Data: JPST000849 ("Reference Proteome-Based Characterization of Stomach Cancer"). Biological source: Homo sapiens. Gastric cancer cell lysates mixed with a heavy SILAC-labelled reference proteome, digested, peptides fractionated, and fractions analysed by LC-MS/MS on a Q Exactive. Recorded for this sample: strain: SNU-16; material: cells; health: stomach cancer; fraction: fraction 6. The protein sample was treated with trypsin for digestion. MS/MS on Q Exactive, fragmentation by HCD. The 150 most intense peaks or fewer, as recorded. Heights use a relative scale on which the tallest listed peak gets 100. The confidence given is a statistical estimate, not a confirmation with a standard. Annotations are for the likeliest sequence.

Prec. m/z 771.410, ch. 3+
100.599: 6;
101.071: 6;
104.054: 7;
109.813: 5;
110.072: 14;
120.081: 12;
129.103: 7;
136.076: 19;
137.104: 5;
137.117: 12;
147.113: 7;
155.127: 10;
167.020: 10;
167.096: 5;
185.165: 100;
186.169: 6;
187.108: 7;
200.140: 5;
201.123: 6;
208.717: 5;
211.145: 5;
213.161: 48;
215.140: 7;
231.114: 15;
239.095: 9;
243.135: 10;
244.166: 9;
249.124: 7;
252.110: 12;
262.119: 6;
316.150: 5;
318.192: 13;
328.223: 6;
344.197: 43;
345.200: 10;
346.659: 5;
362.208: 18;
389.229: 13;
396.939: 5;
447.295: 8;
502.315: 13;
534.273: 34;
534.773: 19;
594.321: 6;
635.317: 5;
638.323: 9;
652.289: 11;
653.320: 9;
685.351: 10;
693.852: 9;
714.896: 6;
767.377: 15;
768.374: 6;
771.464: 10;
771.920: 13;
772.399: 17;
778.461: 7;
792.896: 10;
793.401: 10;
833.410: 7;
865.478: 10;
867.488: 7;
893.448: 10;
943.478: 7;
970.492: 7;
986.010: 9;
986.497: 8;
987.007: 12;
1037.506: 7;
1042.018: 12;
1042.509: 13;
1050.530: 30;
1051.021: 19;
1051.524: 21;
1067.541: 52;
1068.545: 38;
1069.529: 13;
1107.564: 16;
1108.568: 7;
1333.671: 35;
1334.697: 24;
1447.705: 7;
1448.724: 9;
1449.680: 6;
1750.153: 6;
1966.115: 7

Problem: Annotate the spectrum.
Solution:
m/z 101.071: immonium Q
m/z 110.072: immonium H
m/z 136.076: immonium Y
m/z 137.117: y1-H2O
m/z 155.127: y1
m/z 185.165: a2
m/z 186.169: a2 13C
m/z 213.161: b2
m/z 316.150: internal ESV
m/z 318.192: y2
m/z 389.229: y3
m/z 502.315: y4
m/z 778.461: y6
m/z 792.896: y13²⁺
m/z 793.401: y13²⁺ 13C
m/z 865.478: b8
m/z 986.010: y17²⁺
m/z 1042.018: y18-NH3²⁺
m/z 1050.530: y18²⁺
m/z 1333.671: y11
m/z 1447.705: b13

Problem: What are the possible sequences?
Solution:
- VLESVTVHNPENQSYLIAYK(+8.01): 99%